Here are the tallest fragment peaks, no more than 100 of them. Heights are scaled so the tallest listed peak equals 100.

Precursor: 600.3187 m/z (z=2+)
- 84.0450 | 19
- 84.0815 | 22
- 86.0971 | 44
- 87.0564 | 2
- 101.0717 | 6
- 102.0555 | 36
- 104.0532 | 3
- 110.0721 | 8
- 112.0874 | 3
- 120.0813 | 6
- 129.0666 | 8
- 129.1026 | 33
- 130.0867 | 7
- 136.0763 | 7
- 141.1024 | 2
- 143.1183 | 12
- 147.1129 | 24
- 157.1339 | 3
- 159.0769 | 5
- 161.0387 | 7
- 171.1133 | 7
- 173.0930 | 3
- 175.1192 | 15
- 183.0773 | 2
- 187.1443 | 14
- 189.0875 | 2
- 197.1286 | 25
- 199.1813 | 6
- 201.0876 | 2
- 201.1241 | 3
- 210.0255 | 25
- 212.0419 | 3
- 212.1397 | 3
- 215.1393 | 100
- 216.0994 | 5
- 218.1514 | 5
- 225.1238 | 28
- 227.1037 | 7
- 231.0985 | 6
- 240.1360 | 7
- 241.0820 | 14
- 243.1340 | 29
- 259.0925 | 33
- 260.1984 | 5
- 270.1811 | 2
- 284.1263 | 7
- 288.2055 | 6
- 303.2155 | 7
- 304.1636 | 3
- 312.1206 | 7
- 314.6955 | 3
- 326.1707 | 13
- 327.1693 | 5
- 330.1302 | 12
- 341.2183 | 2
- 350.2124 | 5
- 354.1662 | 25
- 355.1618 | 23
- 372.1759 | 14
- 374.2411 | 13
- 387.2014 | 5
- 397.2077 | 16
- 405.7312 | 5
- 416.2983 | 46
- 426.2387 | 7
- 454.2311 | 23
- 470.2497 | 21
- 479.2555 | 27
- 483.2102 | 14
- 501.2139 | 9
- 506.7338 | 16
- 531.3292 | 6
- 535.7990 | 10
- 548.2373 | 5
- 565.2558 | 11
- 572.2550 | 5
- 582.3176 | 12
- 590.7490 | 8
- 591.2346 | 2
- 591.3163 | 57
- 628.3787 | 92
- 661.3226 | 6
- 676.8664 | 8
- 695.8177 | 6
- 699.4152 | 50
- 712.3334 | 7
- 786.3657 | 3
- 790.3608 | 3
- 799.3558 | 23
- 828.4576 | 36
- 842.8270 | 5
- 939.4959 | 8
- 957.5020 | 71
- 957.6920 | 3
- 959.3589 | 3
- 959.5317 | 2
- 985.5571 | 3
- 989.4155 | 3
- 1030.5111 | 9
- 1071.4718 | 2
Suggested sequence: EIEEAPDIRK (prob. 0.99)
Mods: none
Mass error: +2.9 ppm
Matched intensity: 69%
Protein's organism: Homo sapiens
Peak annotations: a2 = 215.1393 | y5 = 628.3787 | y8 = 957.5020 | parent-H2O^2 = 591.3163 | y6 = 699.4152 | y3 = 416.2983 | Imm-L/I = 86.0971 | a1 = 102.0555 | y7 = 828.4576 | y1-H2O = 129.1026 | int EE = 259.0925 | b2 = 243.1340 | b2-H2O = 225.1238 | y8^2 = 479.2555 | b3-H2O = 354.1662 | y1 = 147.1129 | Imm-K-NH3 = 84.0815 | y8-H2O^2 = 470.2497 | Imm-E-H2O = 84.0450 | int APDI = 397.2077 | b4-H2O = 483.2102 | b3 = 372.1759 | int EE-H2O = 241.0820 | int PDI = 326.1707 | int EEA = 330.1302 | y9^2 = 535.7990 | b4 = 501.2139 | y8-H2O = 939.4959 | y1-NH3 = 130.0867 | y2 = 303.2155 | int APD = 284.1263 | int EEA-H2O = 312.1206 | y4 = 531.3292 | int EE-CO = 231.0985 | y6^2 = 350.2124 | b5 = 572.2550 | y7-H2O^2 = 405.7312 | y5^2 = 314.6955 | int EA-CO = 173.0930 | Imm-R-NH3 = 112.0874 | int EA-H2O = 183.0773 | int EA = 201.0876

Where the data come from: The biological source of the sample is Homo sapiens. Peptides were fragmented with HCD.